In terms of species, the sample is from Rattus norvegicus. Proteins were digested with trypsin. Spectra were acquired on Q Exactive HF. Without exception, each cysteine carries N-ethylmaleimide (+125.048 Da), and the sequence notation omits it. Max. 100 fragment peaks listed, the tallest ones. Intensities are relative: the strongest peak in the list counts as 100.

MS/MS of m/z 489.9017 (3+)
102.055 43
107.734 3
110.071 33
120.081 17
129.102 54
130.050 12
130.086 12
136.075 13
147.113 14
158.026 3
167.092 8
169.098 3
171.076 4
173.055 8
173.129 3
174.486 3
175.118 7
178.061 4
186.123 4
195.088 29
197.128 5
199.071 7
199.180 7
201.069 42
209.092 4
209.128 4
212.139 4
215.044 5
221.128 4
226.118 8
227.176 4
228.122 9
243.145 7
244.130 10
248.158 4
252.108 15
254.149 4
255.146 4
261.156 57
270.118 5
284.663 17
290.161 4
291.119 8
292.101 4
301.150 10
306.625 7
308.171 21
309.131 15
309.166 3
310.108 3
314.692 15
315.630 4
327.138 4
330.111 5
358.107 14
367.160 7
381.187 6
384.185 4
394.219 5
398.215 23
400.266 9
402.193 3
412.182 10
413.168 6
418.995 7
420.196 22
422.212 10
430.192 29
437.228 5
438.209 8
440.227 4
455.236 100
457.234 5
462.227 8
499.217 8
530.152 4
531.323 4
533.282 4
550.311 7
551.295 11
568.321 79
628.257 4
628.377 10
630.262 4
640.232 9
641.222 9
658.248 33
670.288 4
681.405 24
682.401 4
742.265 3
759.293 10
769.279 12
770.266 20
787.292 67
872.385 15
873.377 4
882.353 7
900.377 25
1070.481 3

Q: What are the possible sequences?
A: KGDECELLGHNK
Estimated probability: 99%

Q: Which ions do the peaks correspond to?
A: y1 at 147.113, y2 at 261.156, y3 at 398.215, y4 at 455.236, y4(2+) at 228.122, y5 at 568.321, y5(2+) at 284.663, y6 at 681.405, b2 at 186.123, b3 at 301.150, b4 at 430.192, b5 at 658.248, b6 at 787.292, b7 at 900.377, b9 at 1070.481, y1-18 at 129.102, y1-17 at 130.086, y2-18 at 243.145, y2-17 at 244.130, y3-17 at 381.187, y4-18 at 437.228, y4-17 at 438.209, y5-17 at 551.295, b2-17 at 169.098, b4-18 at 412.182, b4-17 at 413.168, b5-17 at 641.222, b6-18 at 769.279, b6-17 at 770.266, a6 at 759.293, a7 at 872.385, internal-GH-28 at 167.092, internal-GD at 173.055, internal-GH at 195.088, internal-LL-28 at 199.180, internal-LL at 227.176, internal-HN at 252.108, internal-LGH at 308.171, internal-GHN at 309.131, internal-EC-28 at 330.111, internal-EC at 358.107, internal-LGHN at 422.212, internal-GDEC at 530.152, imm(E) at 102.055, imm(H) at 110.071

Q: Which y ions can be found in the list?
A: y1, y2, y3, y4, y5 and y6.

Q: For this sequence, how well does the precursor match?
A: Error in ppm: +0.6 (calculated m/z 489.9014).

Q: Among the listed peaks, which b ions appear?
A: b2, b3, b4, b5, b6, b7 and b9.